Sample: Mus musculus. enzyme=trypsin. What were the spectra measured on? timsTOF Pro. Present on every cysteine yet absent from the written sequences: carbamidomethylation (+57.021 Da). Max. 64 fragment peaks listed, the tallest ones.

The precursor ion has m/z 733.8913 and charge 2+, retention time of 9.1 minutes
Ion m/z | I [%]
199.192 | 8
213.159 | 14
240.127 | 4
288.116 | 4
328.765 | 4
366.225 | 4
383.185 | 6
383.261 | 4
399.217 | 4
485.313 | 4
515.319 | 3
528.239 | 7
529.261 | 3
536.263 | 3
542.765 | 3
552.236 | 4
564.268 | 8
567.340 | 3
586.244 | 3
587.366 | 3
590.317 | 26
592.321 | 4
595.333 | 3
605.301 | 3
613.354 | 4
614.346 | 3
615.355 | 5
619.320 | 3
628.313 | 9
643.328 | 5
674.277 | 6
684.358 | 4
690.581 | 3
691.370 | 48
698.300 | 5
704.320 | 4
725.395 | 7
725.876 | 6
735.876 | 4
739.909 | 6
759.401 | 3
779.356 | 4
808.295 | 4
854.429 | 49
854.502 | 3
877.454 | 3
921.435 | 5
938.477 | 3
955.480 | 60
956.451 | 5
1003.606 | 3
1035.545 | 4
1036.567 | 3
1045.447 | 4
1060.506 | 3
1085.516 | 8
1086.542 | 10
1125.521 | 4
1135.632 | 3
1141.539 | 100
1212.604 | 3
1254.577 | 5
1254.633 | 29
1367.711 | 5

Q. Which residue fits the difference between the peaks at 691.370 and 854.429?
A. Observed difference: 163.059. Matching residue: tyrosine (Y). Residue mass: 163.063.

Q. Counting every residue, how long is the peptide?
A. 14 amino acid residues.

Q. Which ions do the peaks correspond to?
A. 590.317 is y6, 691.370 is y7 +T, 854.429 is y8 +Y, 955.480 is y9 +T, 542.765 is y10++ +E, 1141.539 is y11 +G, 1254.633 is y12 +L, 1367.711 is y13 +L, 684.358 is y13++, 213.159 is b2 +VL, 383.261 is b4 +LG, 613.354 is b6 +ET, 877.454 is b8 +YT, 1035.545 is b10 +GT, 595.333 is b6-H2O, 288.116 is int. GET

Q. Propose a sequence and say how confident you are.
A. VLLGETYTGTSVAR (very high)